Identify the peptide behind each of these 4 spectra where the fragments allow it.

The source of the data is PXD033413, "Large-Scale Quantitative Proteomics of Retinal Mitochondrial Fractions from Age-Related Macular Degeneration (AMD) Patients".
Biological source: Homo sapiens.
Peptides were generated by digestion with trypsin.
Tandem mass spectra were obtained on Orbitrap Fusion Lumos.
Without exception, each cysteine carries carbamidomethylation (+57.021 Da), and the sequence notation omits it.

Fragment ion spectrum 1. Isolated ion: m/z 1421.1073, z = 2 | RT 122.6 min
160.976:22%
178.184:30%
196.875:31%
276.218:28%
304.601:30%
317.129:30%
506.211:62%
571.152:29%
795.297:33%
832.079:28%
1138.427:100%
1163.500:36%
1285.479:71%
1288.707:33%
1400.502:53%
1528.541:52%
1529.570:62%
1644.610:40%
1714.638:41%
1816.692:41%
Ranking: {"GVCISPEAIVTADGADFPMDSSN[+0.9840]GNCR": 0.90}
Calculated monoisotopic mass: 2840.2051 Da | Precursor mass error: -1.8 ppm | Explained intensity: 52% | From protein: Secreted frizzled-related protein 3 (FRZB, Q92765) | Observed mass: 2840.200 Da
Annotation: 317.129: b3, 506.211: y4, 795.297: y7, 1138.427: y10, 1285.479: y11, 1400.502: y12, 1528.541: y14, 1714.638: y16

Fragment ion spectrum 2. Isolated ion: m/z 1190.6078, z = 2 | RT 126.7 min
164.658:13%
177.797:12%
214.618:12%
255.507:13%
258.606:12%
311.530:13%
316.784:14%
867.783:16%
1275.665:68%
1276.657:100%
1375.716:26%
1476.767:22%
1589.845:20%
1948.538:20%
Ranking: {"GSQQYRALTVPELTQQ[+0.9840]VFDAK": 0.20, "GSQQYRALTVPELTQ[+0.9840]QVFDAK": 0.20, "GSQQYR[+0.9840]ALTVPELTQQVFDAK": 0.10, "something else": 0.50}
Too few site-determining ions to place the modification firmly.
Observed mass: 2379.201 Da
Annotation (top candidate): 1276.657: y11, 1375.716: y12, 1476.767: y13, 1589.845: y14

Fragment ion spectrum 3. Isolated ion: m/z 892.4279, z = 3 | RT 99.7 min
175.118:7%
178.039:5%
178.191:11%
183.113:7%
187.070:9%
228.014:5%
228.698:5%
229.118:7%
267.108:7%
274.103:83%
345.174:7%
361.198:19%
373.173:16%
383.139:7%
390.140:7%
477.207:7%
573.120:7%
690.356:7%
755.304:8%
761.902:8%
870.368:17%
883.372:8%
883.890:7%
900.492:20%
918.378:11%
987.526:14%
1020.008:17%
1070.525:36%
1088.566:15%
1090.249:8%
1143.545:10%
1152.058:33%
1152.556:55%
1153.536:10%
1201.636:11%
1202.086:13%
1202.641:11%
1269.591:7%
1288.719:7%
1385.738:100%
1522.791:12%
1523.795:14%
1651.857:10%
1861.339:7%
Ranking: unknown
Observed mass: 2674.262 Da

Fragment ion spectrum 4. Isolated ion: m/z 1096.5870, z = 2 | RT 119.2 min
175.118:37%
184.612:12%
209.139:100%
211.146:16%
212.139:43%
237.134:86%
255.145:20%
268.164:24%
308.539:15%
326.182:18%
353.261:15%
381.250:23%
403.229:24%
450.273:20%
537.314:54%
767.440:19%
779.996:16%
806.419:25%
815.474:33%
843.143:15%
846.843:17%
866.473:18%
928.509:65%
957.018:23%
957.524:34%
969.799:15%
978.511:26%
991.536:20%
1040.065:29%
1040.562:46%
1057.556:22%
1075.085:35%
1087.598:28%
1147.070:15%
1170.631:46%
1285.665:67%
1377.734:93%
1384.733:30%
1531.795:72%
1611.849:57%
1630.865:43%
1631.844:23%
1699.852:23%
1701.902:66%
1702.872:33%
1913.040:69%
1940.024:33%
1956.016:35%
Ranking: {"HVPRAVFVDLEPTVIDEVR isolated at M+1": 0.90}
Calculated monoisotopic mass: 2190.1797 Da | Explained intensity: 39% | Observed mass: 2191.159 Da (M+1 peak)
Annotation: 175.118: y1, 209.139: a2, 237.134: b2, 403.229: y3, 928.509: y8, 1057.556: y9, 1170.631: y10, 1285.665: y11, 1384.733: y12, 1531.795: y13, 1630.865: y14, 1701.902: y15